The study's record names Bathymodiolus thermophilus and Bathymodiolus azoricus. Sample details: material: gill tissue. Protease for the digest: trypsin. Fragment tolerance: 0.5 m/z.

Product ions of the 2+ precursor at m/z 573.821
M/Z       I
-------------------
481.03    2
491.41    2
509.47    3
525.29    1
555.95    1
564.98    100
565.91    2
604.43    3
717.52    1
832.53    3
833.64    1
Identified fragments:
- 481.03: y9^2
- 491.41: y5
- 509.47: y10^2
- 525.29: b5-18
- 564.98: p-18^2
- 604.43: y6
- 832.53: y8
- 833.64: y8 iso1
Sequences that fit:
* EGKDILTTAAK (99%)
Modifications: none
Molecular formula: C49H87N13O18
Monoisotopic mass: 1145.6292 Da
Intensity explained: 96%
Bond coverage: 5 of 10
Observed mass: 1145.627 Da